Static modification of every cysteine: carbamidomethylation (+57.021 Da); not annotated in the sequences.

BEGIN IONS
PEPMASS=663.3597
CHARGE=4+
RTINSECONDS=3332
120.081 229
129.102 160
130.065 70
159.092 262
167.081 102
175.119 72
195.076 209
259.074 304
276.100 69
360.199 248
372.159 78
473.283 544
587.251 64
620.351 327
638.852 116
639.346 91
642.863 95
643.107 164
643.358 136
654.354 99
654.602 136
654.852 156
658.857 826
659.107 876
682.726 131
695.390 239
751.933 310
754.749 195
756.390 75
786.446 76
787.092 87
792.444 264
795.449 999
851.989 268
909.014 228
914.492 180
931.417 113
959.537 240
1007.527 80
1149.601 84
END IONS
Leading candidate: QM[Oxidation]LSEKTNLSLLRISNWFINAR
Confidence in the match: confident
Modifications: oxidation on M2
Molecular formula: C117H192N34O34S
Cleavages seen: 14 of 21
Protein match: Homeobox protein TGIF2LY (TGIF2LY, Q8IUE0)
Location: 84-105
Taxon: Homo sapiens
Precursor neutral mass: 2649.410 Da
Residues the ladder does not order: Q1-M2, S4-E5, R13-W17, N20-A21
Fragment ions: 795.449 y13(2+) | 659.107 prec-NH3(4+) | 658.857 prec-H2O(4+) | 473.283 y4 | 620.351 y5 | 751.933 y12(2+) | 259.074 b2-NH3 | 851.989 y14(2+) | 792.444 y20(3+) | 159.092 immonium W | 360.199 y3 | 959.537 y16(2+) | 695.390 y11(2+) | 120.081 immonium F | 909.014 y15(2+) | 754.749 y19(3+) | 914.492 b16-NH3(2+) | 682.726 y17(3+) | 638.852 y10(2+) | 931.417 b8-NH3 | 1007.527 b17-NH3(2+) | 372.159 b3-NH3 | 786.446 y13-H2O(2+) | 175.119 y1 | 276.100 b2 | 587.251 b5-H2O

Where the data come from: Organism: Homo sapiens. Protease: trypsin. The technique used to fragment the peptides was HCD.